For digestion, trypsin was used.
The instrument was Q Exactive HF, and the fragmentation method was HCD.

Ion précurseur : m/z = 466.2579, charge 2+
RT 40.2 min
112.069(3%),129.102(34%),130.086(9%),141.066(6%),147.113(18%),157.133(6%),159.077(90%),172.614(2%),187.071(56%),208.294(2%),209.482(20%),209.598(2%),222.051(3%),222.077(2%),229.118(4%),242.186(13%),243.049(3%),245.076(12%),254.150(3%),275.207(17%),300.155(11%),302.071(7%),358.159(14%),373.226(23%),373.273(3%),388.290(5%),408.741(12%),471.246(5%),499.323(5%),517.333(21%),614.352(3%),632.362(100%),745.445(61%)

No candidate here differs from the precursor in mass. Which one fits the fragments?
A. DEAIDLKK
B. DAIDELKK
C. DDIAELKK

Best fit: B

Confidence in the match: very high, 99%
Peaks accounted for: y1-H2O at 129.102 | y1-NH3 at 130.086 | y1 at 147.113 | a2 at 159.077 | b2 at 187.071 | ID internal at 229.118 | LK internal at 242.186 | DE internal at 245.076 | y2 at 275.207 | b3 at 300.155 | IDE internal at 358.159 | y6++ at 373.226 | y3 at 388.290 | y7++ at 408.741 | IDEL internal at 471.246 | y4-H2O at 499.323 | y4 at 517.333 | y5-H2O at 614.352 | y5 at 632.362 | y6 at 745.445